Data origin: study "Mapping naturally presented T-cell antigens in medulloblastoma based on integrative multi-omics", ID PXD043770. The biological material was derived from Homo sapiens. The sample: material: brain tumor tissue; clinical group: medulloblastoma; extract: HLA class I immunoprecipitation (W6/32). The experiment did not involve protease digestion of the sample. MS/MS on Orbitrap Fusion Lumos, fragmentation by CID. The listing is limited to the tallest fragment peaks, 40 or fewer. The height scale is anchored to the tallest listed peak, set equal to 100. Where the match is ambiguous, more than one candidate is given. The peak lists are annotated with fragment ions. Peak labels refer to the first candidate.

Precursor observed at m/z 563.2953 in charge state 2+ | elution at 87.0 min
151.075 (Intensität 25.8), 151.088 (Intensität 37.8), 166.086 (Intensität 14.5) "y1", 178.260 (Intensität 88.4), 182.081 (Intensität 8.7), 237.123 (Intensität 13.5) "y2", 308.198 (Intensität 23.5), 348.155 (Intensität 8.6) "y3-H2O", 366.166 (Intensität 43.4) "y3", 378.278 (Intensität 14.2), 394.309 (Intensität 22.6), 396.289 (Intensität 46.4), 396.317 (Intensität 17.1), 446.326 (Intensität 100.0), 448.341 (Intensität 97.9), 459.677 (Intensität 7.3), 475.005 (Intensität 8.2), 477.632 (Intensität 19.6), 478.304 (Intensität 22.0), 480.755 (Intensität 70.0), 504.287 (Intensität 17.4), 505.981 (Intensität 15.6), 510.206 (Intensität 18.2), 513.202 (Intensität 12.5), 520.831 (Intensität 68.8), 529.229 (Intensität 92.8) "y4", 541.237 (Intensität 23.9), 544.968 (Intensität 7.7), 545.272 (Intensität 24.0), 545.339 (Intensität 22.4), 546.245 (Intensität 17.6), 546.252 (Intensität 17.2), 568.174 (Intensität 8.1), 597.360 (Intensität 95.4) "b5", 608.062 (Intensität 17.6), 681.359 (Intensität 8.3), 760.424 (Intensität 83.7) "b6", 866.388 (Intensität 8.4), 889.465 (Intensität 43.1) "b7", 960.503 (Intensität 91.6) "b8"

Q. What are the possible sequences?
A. QELLIYEAF 99%

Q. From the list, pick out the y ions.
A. y1, y2, y3 and y4.

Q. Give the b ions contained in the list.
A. b5, b6, b7 and b8.